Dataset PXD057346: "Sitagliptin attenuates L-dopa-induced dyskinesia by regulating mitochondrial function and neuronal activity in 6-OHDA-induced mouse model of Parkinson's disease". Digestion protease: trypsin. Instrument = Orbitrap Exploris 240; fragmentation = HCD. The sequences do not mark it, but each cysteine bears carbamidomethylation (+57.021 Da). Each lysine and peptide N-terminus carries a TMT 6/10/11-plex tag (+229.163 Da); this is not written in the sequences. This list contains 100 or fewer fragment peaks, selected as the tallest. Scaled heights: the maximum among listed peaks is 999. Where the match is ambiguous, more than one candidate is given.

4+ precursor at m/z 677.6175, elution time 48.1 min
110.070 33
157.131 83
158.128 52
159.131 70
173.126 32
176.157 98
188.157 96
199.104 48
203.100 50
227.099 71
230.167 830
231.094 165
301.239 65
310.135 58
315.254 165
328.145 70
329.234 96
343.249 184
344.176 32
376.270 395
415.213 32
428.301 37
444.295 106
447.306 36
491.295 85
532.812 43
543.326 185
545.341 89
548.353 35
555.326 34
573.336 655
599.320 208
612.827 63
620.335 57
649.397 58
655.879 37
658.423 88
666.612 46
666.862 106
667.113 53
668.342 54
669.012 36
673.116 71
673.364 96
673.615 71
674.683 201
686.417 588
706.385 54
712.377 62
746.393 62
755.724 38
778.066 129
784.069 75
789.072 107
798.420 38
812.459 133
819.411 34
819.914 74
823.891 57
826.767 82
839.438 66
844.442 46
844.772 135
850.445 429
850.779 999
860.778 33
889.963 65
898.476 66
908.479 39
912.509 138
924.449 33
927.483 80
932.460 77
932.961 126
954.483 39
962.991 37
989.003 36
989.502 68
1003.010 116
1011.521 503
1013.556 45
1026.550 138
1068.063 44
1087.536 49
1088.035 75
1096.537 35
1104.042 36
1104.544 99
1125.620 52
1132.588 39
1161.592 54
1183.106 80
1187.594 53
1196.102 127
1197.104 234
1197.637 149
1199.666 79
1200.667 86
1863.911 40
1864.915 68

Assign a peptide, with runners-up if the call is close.
* ITEIPETVSRQCSKEDK 99%

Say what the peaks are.
376.270 (y_1 +K), 491.295 (y_2 +D), 620.335 (y_3 +E), 532.812 (y_5++ +SK), 612.827 (y_6++ +C), 798.420 (y_9++ +SRQ), 898.476 (y_11++ +TV), 599.320 (y_11+++), 962.991 (y_12++ +E), 1011.521 (y_13++ +P), 674.683 (y_13+++), 1068.063 (y_14++ +I), 712.377 (y_14+++), 1132.588 (y_15++ +E), 1183.106 (y_16++ +T), 789.072 (y_16+++), 343.249 (b_1 +I), 444.295 (b_2 +T), 573.336 (b_3 +E), 686.417 (b_4 +I), 912.509 (b_6 +PE), 1013.556 (b_7 +T), 778.066 (b_16+++), 668.342 (y_7-NH3++), 746.393 (y_8-NH3++), 839.438 (y_10-NH3++), 889.963 (y_11-NH3++), 954.483 (y_12-NH3++), 1003.010 (y_13-NH3++), 555.326 (b_3-H2O), 315.254 (a_1), 545.341 (a_3), 658.423 (a_4), 673.116 (parent-H2O++++), 673.364 (parent-NH3++++), 199.104 (internal-PE-CO), 203.100 (internal-TE-CO), 227.099 (internal-PE), 231.094 (internal-TE), 310.135 (internal-PET-H2O), 328.145 (internal-PET), 344.176 (internal-TEI), 230.167 (intact tag), 673.615 (parent-NH3++++ iso1)